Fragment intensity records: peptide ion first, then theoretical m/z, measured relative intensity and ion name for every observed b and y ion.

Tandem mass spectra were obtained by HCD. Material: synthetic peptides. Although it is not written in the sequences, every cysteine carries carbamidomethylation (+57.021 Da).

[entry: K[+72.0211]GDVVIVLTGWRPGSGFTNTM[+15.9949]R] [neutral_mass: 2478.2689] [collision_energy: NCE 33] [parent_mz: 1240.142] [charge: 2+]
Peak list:
(175.119 78.5) y1
(258.145 14.3) b2
(373.172 100.0) b3
(472.240 83.0) b4
(571.309 61.0) b5
(684.393 42.1) b6
(783.461 21.7) b7
(997.593 12.1) b9
(1054.059 49.3) y19^2
(1083.489 16.9) y10
(1396.795 31.1) b12

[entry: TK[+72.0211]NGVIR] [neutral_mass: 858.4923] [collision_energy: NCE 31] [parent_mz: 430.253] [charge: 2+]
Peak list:
(175.119 46.8) y1
(286.656 2.1) b5^2
(288.203 21.5) y2
(302.171 31.1) b2
(379.730 11.6) y6^2
(387.271 4.1) y3
(416.214 3.6) b3
(444.293 20.4) y4
(473.235 4.6) b4
(558.336 100.0) y5
(572.304 0.3) b5
(685.388 2.6) b6
(758.452 14.9) y6

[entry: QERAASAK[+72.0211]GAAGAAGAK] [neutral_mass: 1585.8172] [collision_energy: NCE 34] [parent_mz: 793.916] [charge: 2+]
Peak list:
(147.113 41.9) y1
(218.150 100.0) y2
(258.108 4.2) b2
(346.208 38.6) y4
(417.246 22.9) y5
(474.267 62.0) y6
(545.304 52.5) y7
(616.341 80.6) y8
(971.490 9.1) b9

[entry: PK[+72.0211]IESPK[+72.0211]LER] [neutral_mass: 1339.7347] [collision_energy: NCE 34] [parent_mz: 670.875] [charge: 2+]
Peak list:
(175.119 38.5) y1
(298.176 78.8) b2
(411.260 13.1) b3
(417.246 4.0) y3
(540.303 5.7) b4
(627.335 3.6) b5
(714.414 23.9) y5
(801.446 36.6) y6
(930.489 58.8) y7
(1043.573 100.0) y8
(1243.689 22.1) y9

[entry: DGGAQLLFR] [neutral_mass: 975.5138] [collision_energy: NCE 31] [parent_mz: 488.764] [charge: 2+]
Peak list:
(173.056 13.4) b2
(175.119 100.0) y1
(230.077 38.4) b3
(301.114 9.3) b4
(322.187 22.1) y2
(338.711 0.5) y5^2
(374.229 0.8) y6^2
(435.271 30.1) y3
(548.355 32.7) y4
(655.341 1.6) b7
(676.414 26.0) y5
(747.451 13.5) y6
(802.409 10.6) b8
(804.473 5.5) y7
(861.494 2.0) y8

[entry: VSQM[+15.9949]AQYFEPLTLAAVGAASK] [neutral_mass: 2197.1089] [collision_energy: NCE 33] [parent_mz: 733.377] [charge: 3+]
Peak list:
(147.113 14.4) y1
(187.108 2.8) b2
(234.145 21.9) y2
(305.182 12.8) y3
(315.166 7.1) b3
(376.219 15.9) y4
(433.241 56.4) y5
(462.202 16.5) b4
(532.309 44.7) y6
(533.239 12.2) b5
(549.830 15.0) y12^2
(603.346 67.4) y7
(661.297 41.3) b6
(674.383 100.0) y8
(787.467 47.7) y9
(824.361 39.5) b7
(888.515 80.4) y10
(971.429 15.6) b8
(1001.599 14.3) y11
(1098.652 55.0) y12
(1100.472 43.4) b9
(1227.694 4.7) y13
(1310.609 2.8) b11

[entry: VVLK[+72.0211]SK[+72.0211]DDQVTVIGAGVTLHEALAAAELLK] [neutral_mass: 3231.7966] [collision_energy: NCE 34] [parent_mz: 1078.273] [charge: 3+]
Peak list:
(147.113 27.3) y1
(199.144 100.0) b2
(260.197 20.2) y2
(300.192 9.8) b5^2
(312.228 23.6) b3
(373.281 14.1) y3
(502.324 12.4) y4
(512.344 14.3) b4
(573.361 10.9) y5
(583.332 15.7) y11^2
(599.376 8.2) b5
(644.398 13.1) y6
(715.435 15.6) y7
(803.962 6.6) y16^2
(828.519 9.5) y8
(832.473 25.0) y17^2
(889.015 12.2) y18^2
(899.556 22.2) y9
(989.073 8.9) y20^2
(1028.599 26.7) y10
(1157.605 9.3) b9
(1165.658 41.8) y11
(1278.742 14.4) y12
(1379.789 34.3) y13
(1517.837 12.8) y28^2
(1535.879 24.7) y15
(1606.916 11.9) y16
(1663.938 60.2) y17
(1777.022 25.6) y18
(1977.138 8.6) y20

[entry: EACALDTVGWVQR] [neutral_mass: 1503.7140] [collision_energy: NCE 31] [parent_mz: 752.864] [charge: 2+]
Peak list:
(175.119 52.8) y1
(201.087 10.6) b2
(303.178 22.6) y2
(361.118 37.9) b3
(402.246 20.7) y3
(432.155 34.0) b4
(537.291 1.6) y9^2
(545.239 12.3) b5
(588.325 18.5) y4
(645.347 100.0) y5
(660.266 1.4) b6
(688.343 2.7) y12^2
(744.415 23.4) y6
(845.463 34.2) y7
(860.382 2.5) b8
(960.490 84.1) y8
(1073.574 46.9) y9
(1144.611 30.7) y10
(1304.642 2.5) y11

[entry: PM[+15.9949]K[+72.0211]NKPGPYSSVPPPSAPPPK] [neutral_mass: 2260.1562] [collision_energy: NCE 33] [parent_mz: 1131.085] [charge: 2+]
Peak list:
(147.113 59.9) y1
(244.166 32.1) y2
(245.095 100.0) b2
(341.218 37.1) y3
(438.271 89.8) y4
(509.308 16.9) y5
(596.340 27.4) y6
(693.393 29.7) y7

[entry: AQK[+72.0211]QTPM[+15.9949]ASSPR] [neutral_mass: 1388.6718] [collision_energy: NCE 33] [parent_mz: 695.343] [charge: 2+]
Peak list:
(175.119 5.9) y1
(200.103 25.1) b2
(272.172 13.9) y2
(359.204 14.7) y3
(381.184 5.5) y7^2
(400.219 56.9) b3
(431.708 2.1) y8^2
(446.236 10.8) y4
(517.273 11.0) y5
(528.278 4.4) b4
(595.795 6.9) y10^2
(629.325 6.7) b5
(664.308 3.2) y6
(761.361 100.0) y7
(862.409 61.1) y8
(990.467 50.5) y9
(1190.583 35.1) y10